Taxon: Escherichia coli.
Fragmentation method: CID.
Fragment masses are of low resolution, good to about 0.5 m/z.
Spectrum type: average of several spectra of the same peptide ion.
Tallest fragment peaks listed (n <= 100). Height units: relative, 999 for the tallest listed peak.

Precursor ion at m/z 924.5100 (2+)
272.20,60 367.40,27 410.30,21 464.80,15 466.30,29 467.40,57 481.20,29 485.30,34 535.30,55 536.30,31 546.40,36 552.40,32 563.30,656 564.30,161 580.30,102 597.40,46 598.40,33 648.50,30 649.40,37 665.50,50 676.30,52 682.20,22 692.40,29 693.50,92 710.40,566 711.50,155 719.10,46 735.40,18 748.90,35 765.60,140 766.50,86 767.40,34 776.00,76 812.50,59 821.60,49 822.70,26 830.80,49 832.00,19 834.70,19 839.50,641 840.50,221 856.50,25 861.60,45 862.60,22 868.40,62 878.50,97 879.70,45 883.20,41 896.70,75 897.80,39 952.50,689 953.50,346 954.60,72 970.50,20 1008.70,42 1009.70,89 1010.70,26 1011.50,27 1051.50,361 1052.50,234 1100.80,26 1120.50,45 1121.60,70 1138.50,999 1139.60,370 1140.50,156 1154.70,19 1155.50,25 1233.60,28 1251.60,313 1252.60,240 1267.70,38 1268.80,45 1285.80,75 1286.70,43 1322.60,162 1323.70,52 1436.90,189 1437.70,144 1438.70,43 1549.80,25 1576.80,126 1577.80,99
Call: IGQINALSVIEFPGHPR (prob. 0.99)
Elemental formula: C84H134N24O23 | Theoretical neutral mass: 1847.0054 Da | Intensity explained: 74% | Bond coverage: 11 of 16 | Species: Escherichia coli
Assignments: 272.20 is y_2; 466.30 is y_4; 563.30 is y_5; 952.50 is y_8; 1051.50 is y_9; 1138.50 is y_10; 1251.60 is y_11; 1322.60 is y_12; 1436.90 is y_13; 719.10 is y_13^2; 1549.80 is y_14; 597.40 is b_6; 896.70 is b_9; 1009.70 is b_10; 1285.80 is b_12; 1576.80 is b_15; 546.40 is y_5-NH3; 1233.60 is y_11-H2O; 580.30 is b_6-NH3; 693.50 is b_7-NH3; 878.50 is b_9-H2O; 1267.70 is b_12-H2O; 1268.80 is b_12-NH3; 710.40 is y_6 or b_7; 839.50 is y_7 or y_15^2; 564.30 is y_5 iso1; 897.80 is b_9 iso1; 953.50 is y_8 iso1; 1010.70 is b_10 iso1; 1052.50 is y_9 iso1; 1139.60 is y_10 iso1; 1252.60 is y_11 iso1; 1286.70 is b_12 iso1; 1323.70 is y_12 iso1; 1577.80 is b_15 iso1